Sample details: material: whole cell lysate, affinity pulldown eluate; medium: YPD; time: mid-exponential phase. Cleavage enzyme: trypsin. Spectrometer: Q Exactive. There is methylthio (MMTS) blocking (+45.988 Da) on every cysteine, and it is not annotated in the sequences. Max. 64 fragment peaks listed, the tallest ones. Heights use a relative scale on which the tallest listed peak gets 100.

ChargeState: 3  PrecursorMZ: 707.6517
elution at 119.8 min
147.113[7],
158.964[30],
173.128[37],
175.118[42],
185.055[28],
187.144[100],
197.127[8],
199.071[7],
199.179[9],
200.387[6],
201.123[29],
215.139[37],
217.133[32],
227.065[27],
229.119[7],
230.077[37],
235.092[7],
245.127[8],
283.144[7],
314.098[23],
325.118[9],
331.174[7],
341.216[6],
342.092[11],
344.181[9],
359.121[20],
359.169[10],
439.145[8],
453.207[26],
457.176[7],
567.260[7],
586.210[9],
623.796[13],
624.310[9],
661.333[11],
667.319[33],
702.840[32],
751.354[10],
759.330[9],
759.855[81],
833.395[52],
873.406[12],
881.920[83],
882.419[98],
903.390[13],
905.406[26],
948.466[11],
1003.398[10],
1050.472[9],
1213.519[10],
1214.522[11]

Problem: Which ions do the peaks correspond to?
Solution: int SL-CO at 173.128 | y1 at 175.118 | int SL at 201.123 | int PF-CO at 217.133 | b2-H2O at 227.065 | int LD at 229.119 | int DN at 230.077 | int PF at 245.127 | y5²⁺ at 331.174 | b3-NH3 at 342.092 | b3 at 359.121 | int NPF at 359.169 | b4-NH3 at 439.145 | y7²⁺ at 453.207 | y9²⁺ at 567.260 | b5-NH3 at 586.210 | y10²⁺ at 623.796 | y5 at 661.333 | y11²⁺ at 667.319 | y12²⁺ at 702.840 | y13-NH3²⁺ at 751.354 | y6-NH3 at 759.330 | y13²⁺ at 759.855 | y14²⁺ at 833.395 | y15-NH3²⁺ at 873.406 | y15²⁺ at 881.920 | y15²⁺+i at 882.419 | y7 at 905.406 | y8-NH3 at 1003.398

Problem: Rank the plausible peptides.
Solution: [+42.0106]-SDNPFNASLLDEDSNRER - 99%

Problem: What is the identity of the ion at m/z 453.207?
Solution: m/z 453.207 = y7²⁺; the last 7 residues (EDSNRER), charge 2+.

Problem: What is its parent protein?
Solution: Calcium-transporting ATPase 1 (PMR1, P13586), residues 2 to 19.